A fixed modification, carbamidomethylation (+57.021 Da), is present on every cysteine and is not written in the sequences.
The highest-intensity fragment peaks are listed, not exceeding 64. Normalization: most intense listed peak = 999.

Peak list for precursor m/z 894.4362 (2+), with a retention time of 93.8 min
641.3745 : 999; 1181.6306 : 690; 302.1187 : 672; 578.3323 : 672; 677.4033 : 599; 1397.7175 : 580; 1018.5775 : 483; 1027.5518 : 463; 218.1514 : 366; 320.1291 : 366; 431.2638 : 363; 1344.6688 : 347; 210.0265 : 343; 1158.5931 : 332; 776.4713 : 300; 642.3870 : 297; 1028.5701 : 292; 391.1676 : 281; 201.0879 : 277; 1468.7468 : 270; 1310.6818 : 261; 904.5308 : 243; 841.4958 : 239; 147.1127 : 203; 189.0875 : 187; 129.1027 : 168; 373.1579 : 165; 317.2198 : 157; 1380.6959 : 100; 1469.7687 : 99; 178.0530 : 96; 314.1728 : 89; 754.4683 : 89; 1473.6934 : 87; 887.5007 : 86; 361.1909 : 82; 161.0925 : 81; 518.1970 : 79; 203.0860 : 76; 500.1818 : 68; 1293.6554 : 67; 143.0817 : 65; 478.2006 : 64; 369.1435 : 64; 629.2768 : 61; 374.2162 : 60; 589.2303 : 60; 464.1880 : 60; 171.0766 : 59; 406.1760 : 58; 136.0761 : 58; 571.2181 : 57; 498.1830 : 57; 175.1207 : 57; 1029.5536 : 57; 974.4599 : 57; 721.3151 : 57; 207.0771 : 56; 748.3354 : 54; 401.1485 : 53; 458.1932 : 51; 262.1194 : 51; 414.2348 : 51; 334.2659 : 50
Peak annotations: 147.1127: y1 +K, 218.1514: y2 +A, 317.2198: y3 +V, 431.2638: y4 +N, 578.3323: y5 +F, 677.4033: y6 +V, 776.4713: y7 +V, 904.5308: y8 +Q, 1018.5775: y9 +N, 1181.6306: y10 +Y, 1310.6818: y11 +E, 1397.7175: y12 +S, 1468.7468: y13 +A, 189.0875: b2 +ST, 320.1291: b3 +M, 391.1676: b4 +A, 478.2006: b5 +S, 129.1027: y1-H2O, 414.2348: y4-NH3, 887.5007: y8-NH3, 1293.6554: y11-NH3, 1380.6959: y12-NH3, 171.0766: b2-H2O, 302.1187: b3-H2O, 373.1579: b4-H2O, 589.2303: b6-H2O, 161.0925: a2, 203.0860: internal MA, 262.1194: internal FN, 361.1909: internal VFN, 406.1760: internal YNQ, 136.0761: imm. Y
Peptide call: STMASEYNQVVFNVAK, 0.99
Modified residues: none; Elemental formula: C78H122N20O26S; Monoisotopic mass: 1786.8560 Da; Mass error: +1.0 ppm; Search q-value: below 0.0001; Neutral mass: 1786.858 Da; Order taken from the database: S1-T2
Likely co-fragmented peptide: AEIEGEMGESLPGLQAR/2 at m/z 893.94, with 175.1207: y1, 201.0879: b2, 314.1728: b3, 374.2162: y3, 629.2768: b6, 641.3745: y6, 841.4958: y8, 1158.5931: y11, 1344.6688: y13

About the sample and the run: Proteolysis: trypsin. Recorded on Q Exactive.